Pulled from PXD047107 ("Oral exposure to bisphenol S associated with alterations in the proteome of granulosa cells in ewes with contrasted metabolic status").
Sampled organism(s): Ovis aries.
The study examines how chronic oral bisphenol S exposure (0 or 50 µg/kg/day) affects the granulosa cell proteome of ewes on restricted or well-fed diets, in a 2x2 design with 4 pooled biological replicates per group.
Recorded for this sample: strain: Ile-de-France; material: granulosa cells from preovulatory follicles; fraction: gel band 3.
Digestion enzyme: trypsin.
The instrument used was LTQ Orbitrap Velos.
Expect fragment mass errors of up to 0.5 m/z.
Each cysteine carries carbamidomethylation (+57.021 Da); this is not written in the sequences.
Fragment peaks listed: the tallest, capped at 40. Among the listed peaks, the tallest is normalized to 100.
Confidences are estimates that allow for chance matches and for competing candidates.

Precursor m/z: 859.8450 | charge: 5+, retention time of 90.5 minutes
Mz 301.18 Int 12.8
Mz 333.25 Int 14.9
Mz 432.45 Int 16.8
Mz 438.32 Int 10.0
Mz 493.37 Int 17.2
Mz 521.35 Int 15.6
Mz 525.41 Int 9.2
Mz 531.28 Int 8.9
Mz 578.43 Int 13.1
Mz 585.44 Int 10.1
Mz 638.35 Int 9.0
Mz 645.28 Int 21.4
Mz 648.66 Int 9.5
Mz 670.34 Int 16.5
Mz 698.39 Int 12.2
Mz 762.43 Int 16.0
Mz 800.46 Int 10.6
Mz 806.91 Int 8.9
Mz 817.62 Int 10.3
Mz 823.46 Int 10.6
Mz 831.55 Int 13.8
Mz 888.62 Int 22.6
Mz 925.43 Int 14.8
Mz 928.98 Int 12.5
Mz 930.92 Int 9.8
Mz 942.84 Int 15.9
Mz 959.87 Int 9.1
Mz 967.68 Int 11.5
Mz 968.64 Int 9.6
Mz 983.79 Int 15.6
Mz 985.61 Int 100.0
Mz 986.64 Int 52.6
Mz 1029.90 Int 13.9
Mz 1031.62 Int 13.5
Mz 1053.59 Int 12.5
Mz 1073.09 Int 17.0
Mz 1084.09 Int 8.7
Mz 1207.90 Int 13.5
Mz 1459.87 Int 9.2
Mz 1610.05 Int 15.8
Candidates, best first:
1) SAPSVTLFPPSKEELDTNKATVVCLISDFYPGSVNVVWK 90%
Mods: only the fixed ones | Chemical formula: C196H304N46O60S | Calculated monoisotopic mass: 4294.1872 Da | Mass error: +0.3 ppm | Share of listed intensity explained: 50% | Bonds covered: 8 of 38 | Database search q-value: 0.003 | Taxon: Ovis aries | Order not fixed by the main ion series: S1-D28, F29-Y30, S33-V34, W38-K39
Matched peaks: 333.25 is y2; 432.45 is y3; 531.28 is y4; 645.28 is y5; 831.55 is y7; 888.62 is y8; 985.61 is y9; 493.37 is y9++; 648.66 is y11++; 967.68 is y9-H2O; 525.41 is b6-H2O; 638.35 is b7-H2O; 942.84 is y25+++ or y16++; 986.64 is y9 isotope